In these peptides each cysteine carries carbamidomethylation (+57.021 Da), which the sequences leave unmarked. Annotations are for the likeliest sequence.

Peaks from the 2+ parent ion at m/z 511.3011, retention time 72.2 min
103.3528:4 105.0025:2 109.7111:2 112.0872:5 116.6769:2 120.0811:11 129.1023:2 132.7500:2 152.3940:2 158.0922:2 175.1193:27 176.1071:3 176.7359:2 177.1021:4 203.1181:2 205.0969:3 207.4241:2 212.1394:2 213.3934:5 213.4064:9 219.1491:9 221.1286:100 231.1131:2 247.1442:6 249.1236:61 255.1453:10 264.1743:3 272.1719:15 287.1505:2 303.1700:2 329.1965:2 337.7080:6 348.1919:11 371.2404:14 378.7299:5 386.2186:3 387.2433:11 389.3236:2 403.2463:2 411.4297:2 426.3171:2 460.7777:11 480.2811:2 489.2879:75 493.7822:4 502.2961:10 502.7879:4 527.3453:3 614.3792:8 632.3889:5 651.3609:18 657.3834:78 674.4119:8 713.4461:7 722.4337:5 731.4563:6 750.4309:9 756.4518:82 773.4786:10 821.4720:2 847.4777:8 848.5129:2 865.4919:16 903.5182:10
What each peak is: 175.1193 -> y1 +R, 272.1719 -> y2 +P, 371.2404 -> y3 +V, 527.3453 -> y4 +R, 264.1743 -> y4^2, 674.4119 -> y5 +F, 337.7080 -> y5^2, 773.4786 -> y6 +V, 387.2433 -> y6^2, 460.7777 -> y7^2 +F, 249.1236 -> b2 +TF, 348.1919 -> b3 +V, 651.3609 -> b5 +FR, 750.4309 -> b6 +V, 847.4777 -> b7 +P, 158.0922 -> y1-NH3, 255.1453 -> y2-NH3, 657.3834 -> y5-NH3, 329.1965 -> y5-NH3^2, 756.4518 -> y6-NH3, 378.7299 -> y6-NH3^2, 903.5182 -> y7-NH3, 231.1131 -> b2-H2O, 221.1286 -> a2, 722.4337 -> a6, 502.2961 -> parent-H2O^2, 502.7879 -> parent-NH3^2, 219.1491 -> int. FV-CO, 247.1442 -> int. FV, 403.2463 -> int. VFR, 112.0872 -> imm(R-NH3), 120.0811 -> imm(F)
Proposed sequence: TFVFRVPR (firm)
Mods: none
Formula: C49H76N14O10
Precursor mass error: +0.7 ppm
Intensity explained: 75%
Backbone bonds with an ion: 7 of 7
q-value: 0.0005
From protein: Uncharacterized protein (AWC38_SpisGene4292, A0A2B4SPA7)
Protein positions: 532-539
Measured neutral mass: 1020.588 Da
Residues whose order the peaks leave open: none

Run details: The sample under study is from Stylophora pistillata. Sample details: material: skeleton (cleaned skeletal powder); treatment: BS3 cross-linking; extract: EDTA-soluble skeletal organic matrix. The proteins had been digested by trypsin. Run on Q Exactive HF.